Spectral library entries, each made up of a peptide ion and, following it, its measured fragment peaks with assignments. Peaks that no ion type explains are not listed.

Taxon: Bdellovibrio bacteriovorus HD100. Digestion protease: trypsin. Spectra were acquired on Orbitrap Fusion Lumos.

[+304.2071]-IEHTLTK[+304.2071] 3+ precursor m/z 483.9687
110.07/496 (imm H)
221.10/39 (int(HT-H2O))
239.11/45 (int(HT))
249.10/46 (int(EH-H2O))
267.11/107 (int(EH))
305.21/179 (intact tag)
342.70/696 (b3++)
384.22/453 (b4-H2O++)
390.30/94 (a1)
393.23/257 (b4++)
418.30/303 (b1)
443.28/69 (y5-H2O++)
451.32/543 (y1)
477.97/115 (precursor-H2O+++)
519.35/102 (a2)
547.34/999 (b2)
552.37/700 (y2)
656.40/67 (a3)
665.45/297 (y3)
684.40/100 (b3)
748.49/26 (y4-H2O)
766.50/172 (y4)
Confidence in the match: near certain, 99%

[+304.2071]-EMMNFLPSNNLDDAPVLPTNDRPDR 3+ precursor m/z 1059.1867
175.12/358 (y1)
268.16/40 (int(APV))
272.15/167 (y4++)
310.21/35 (int(PVL))
369.19/108 (y3-H2O)
387.20/175 (y3)
413.18/73 (int(PSNN))
428.18/51 (int(PTND))
434.26/195 (b1)
485.74/176 (y8++)
525.29/213 (y4-H2O)
526.27/73 (y4-NH3)
542.28/75 (y9++)
543.30/207 (y4)
565.30/158 (b2)
640.34/207 (y11++)
641.29/85 (int(PSNNLD))
666.85/56 (y12-H2O++)
667.35/82 (y12-NH3++)
675.86/999 (y12++)
696.34/144 (b3)
724.86/35 (y13-NH3++)
733.37/305 (y13++)
782.39/35 (a4)
810.38/346 (b4)
929.45/132 (a5)
952.46/80 (y8-H2O)
953.44/237 (y8-NH3)
957.45/523 (b5)
970.47/106 (y8)
1053.51/324 (y19++)
1070.53/781 (b6)
1262.65/124 (y11-NH3)
1279.67/60 (y11)
1332.70/80 (y12-H2O)
1333.69/105 (y12-NH3)
1350.71/188 (y12)
1371.65/47 (y24++)
1372.15/127 (y24++ M+1)
1448.72/55 (y13-NH3)
1465.73/83 (y13)
1710.82/44 (b12)
1825.84/72 (b13)
Confidence in the match: near certain, 99%

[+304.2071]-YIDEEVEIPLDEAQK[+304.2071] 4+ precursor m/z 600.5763
305.21/148 (intact tag)
451.32/999 (y1)
468.28/126 (b1)
552.81/110 (y7++)
579.38/139 (y2)
581.36/149 (b2)
650.41/68 (y3)
696.39/181 (b3)
825.43/174 (b4)
894.48/71 (y5)
954.47/246 (b5)
1182.59/85 (b7)
Confidence in the match: near certain, 99%